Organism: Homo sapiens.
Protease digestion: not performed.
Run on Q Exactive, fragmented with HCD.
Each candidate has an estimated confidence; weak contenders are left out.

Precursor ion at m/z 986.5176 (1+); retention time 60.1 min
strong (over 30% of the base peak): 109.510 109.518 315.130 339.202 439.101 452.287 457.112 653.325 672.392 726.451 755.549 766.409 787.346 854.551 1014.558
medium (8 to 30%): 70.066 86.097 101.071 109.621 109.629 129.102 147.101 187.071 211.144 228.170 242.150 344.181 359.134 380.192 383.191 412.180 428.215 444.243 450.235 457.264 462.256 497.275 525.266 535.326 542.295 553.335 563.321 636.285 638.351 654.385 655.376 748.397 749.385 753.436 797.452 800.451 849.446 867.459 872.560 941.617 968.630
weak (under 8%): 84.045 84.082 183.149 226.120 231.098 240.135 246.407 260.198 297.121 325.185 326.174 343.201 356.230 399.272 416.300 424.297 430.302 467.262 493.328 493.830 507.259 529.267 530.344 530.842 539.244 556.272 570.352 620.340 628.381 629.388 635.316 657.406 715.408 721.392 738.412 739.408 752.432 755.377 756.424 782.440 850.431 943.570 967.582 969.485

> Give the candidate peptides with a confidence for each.
GEQPLQLTT (secure, 99%)

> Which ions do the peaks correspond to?
immonium P (70.066); immonium E-H2O (84.045); immonium L/I (86.097); immonium Q (101.071); b2 (187.071); b3 (315.130); internal-QPL (339.202); b4 (412.180); y4-H2O (444.243); internal-PLQL (452.287); y4 (462.256); internal-QPLQ (467.262); a5 (497.275); b5-H2O (507.259); b5 (525.266); internal-PLQLT (553.335); b6-H2O (635.316); b6 (653.325); y6-H2O (654.385); y6 (672.392); a7 (738.412); b7-H2O (748.397); b7-NH3 (749.385); b7 (766.409); y7-H2O (782.440); y7 (800.451); b8-H2O (849.446); b8-NH3 (850.431); b8 (867.459); precursor-NH3 (969.485)
Likely interfering peptide: TELLIRKL [z=1] - b2 (231.098); y2 (260.198); b3 (344.181); y3 (416.300); b4 (457.264); b5 (570.352); b6 (726.451); y6 (755.549); b7 (854.551)